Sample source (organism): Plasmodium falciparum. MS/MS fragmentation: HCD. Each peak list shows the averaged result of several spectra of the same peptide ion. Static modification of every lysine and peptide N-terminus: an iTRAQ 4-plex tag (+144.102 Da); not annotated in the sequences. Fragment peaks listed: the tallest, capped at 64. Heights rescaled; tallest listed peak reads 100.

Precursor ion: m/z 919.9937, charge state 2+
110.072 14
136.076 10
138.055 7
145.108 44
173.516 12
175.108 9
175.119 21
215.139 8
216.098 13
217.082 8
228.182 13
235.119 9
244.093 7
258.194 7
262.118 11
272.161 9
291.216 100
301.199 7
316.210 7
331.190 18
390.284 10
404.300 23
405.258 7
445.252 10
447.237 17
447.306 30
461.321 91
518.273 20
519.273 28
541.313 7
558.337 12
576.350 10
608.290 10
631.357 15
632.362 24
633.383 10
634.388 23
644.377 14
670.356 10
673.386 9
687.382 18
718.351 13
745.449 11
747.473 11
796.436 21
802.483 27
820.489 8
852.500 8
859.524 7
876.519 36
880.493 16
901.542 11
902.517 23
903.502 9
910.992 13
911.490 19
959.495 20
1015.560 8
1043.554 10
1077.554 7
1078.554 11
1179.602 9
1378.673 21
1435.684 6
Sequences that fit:
#1 WYNKYGYDGIK: very strong
Formula: C80[13C]9H127N18[15N]3O21 | Calculated monoisotopic mass: 1837.9728 Da | Share of listed intensity explained: 45%
Matched peaks: 136.08 (immonium Y) | 145.11 (whole tag) | 291.22 (y1) | 331.19 (b1) | 404.30 (y2) | 461.32 (y3) | 558.34 (y4-H2O) | 576.35 (y4) | 608.29 (b3) | 718.35 (b9^2+) | 796.44 (y6) | 852.50 (a4) | 880.49 (b4) | 910.99 (p-H2O^2+) | 911.49 (p-NH3^2+) | 959.50 (y7) | 1015.56 (a5) | 1043.55 (b5) | 1378.67 (b8) | 1435.68 (b9)